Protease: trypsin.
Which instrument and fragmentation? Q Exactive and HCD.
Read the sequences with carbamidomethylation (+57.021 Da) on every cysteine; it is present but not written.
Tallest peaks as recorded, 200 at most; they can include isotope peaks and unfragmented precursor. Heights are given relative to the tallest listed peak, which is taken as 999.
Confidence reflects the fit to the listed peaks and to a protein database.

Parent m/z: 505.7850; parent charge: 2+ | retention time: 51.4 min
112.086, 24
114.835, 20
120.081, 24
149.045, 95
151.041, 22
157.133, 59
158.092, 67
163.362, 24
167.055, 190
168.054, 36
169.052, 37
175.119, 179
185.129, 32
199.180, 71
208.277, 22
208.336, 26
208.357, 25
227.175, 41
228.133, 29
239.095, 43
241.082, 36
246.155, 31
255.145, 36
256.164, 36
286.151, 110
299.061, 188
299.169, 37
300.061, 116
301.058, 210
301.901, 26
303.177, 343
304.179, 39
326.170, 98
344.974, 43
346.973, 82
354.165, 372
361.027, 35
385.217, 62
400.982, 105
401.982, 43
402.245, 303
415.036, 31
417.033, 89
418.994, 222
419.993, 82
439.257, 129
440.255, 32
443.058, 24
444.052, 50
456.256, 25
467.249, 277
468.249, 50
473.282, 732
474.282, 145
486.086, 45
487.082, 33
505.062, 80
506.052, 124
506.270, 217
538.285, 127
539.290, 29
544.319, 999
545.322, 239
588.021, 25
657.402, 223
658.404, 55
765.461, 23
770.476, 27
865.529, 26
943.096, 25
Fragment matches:
175.119 y1 +R
246.155 y2 +A
303.177 y3 +G
402.245 y4 +V
473.282 y5 +A
544.319 y6 +A
657.402 y7 +L
241.082 b2 +[-17.0265]-QE
354.165 b3 +L
467.249 b4 +L
538.285 b5 +A
158.092 y1-NH3
286.151 y3-NH3
385.217 y4-NH3
456.256 y5-NH3
326.170 a3
439.257 a4
157.133 int(LA-CO)
185.129 int(LA)
199.180 int(LL-CO)
227.175 int(LL)
228.133 int(AVG)
256.164 int(LAA)
299.169 int(AAVG)
112.086 imm R-NH3
304.179 y3 isotope
468.249 b4 isotope
474.282 y5 isotope
539.290 b5 isotope
545.322 y6 isotope
658.404 y7 isotope
Putative peptide: [-17.0265]-QELLAAVGAR
Posterior probability: 0.99
Other contenders: none
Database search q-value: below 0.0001; Observed mass: 1009.555 Da; Residues the ladder does not order: Q1-E2